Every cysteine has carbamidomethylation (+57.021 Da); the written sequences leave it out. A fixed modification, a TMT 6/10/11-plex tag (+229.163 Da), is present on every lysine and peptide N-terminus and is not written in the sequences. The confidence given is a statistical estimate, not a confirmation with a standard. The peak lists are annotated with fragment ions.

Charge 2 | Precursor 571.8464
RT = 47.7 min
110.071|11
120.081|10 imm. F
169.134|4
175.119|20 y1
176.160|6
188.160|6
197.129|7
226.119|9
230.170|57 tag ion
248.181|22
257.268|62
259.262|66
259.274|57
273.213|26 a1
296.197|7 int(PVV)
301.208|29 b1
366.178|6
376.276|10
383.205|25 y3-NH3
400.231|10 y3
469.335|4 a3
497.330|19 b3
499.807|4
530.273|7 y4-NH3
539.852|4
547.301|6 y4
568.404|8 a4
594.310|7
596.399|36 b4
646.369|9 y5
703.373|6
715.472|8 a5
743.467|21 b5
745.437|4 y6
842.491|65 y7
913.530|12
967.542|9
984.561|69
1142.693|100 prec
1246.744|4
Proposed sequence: APVVFPQR
Est. probability: 99%
Mods: only the fixed ones; Calculated monoisotopic mass: 1141.6811 Da; Precursor mass error: -2.5 ppm; Share of listed intensity explained: 55%; Cleavages seen: 6 of 7; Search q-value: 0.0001; Order not fixed by the main ion series: P6-Q7

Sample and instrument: Sample organism: Bacillus subtilis PY79. Sample conditions: strain: PY79; material: mature spores; extract: high pH reversed-phase peptide fraction; fraction: 6. Cleaved with trypsin. Measured on Orbitrap Fusion.